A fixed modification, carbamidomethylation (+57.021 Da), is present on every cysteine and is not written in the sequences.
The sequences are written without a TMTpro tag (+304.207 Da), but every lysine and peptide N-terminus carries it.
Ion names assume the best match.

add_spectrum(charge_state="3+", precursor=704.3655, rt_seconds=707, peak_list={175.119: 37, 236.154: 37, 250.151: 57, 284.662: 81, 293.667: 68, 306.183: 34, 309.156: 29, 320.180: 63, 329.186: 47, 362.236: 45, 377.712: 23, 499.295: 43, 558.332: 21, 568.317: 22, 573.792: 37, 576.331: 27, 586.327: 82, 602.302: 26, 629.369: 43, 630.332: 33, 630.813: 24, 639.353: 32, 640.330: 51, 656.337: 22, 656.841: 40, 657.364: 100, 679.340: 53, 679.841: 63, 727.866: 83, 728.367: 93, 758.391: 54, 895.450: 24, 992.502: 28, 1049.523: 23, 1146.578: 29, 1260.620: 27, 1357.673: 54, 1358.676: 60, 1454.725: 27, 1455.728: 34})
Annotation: y(1) at 175.119 | y(6) at 630.332 | y(7) at 758.391 | y(8) at 895.450 | y(9) at 992.502 | y(10) at 1049.523 | y(11) at 1146.578 | y(11)^2 at 573.792 | y(12)^2 at 602.302 | y(13) at 1260.620 | y(13)^2 at 630.813 | y(14) at 1357.673 | y(14)^2 at 679.340 | y(15) at 1454.725 | y(15)^2 at 727.866 | b(1) at 362.236 | b(2) at 499.295 | b(2)^2 at 250.151 | b(3) at 586.327 | b(3)^2 at 293.667 | b(4) at 657.364 | b(4)^2 at 329.186 | b(5)^2 at 377.712 | b(3)-H2O at 568.317 | b(3)-H2O^2 at 284.662 | b(4)-H2O at 639.353 | b(4)-H2O^2 at 320.180 | a(3) at 558.332 | a(4) at 629.369 | internal PPGG at 309.156 | y(14)^2+i at 679.841 | y(15)^2+i at 728.367 | y(14)+i at 1358.676 | y(15)+i at 1455.728
Best candidate: GHSAPPGGPGPHQQQAGAR (confidence 0.99)
Calculated mass: 2110.0741 Da
Mass error: +0.3 ppm
Intensity explained: 88%
Backbone bonds with an ion: 14 of 18
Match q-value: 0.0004
Protein match: Similar to RIKEN cDNA 2010107G23 (Predicted), isoform CRA_a (Fam241b, F7EPJ6)
Residues: 37-55
Protein's organism: Rattus norvegicus

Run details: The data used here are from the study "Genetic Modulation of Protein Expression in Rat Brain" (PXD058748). Sample origin: Rattus norvegicus. Peptides were produced with trypsin as the protease. Instrument used: Orbitrap Fusion. Fragmentation used: HCD.